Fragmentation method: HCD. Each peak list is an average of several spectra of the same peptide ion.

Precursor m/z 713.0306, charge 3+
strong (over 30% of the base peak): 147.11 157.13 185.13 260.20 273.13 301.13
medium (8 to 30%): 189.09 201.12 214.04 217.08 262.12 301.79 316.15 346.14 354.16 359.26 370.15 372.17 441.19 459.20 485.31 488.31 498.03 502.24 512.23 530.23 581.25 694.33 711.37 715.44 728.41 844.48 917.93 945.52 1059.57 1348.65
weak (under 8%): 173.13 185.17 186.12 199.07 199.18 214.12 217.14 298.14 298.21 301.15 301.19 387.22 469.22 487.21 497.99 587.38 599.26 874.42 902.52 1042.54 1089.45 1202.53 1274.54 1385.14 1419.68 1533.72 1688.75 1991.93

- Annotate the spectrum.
  147.11 = y1 +K, 260.20 = y2 +I, 359.26 = y3 +V, 488.31 = y4 +E, 587.38 = y5 +V, 715.44 = y6 +Q, 844.48 = y7 +E, 945.52 = y8 +T, 1059.57 = y9 +N, 1042.54 = y9-NH3, 201.12 = a2

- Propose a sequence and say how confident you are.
  DIGSVSRDTFNTEQVEVIK
Conf.: high

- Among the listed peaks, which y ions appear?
  y1, y2, y3, y4, y5, y6, y7, y8 and y9.

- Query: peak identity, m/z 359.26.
  You are looking at y3 at m/z 359.26, which corresponds to the last 3 residues (VIK), charge 1+.

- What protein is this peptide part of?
  Catecholate siderophore receptor Fiu (fiu, P75780), residues 136 to 154.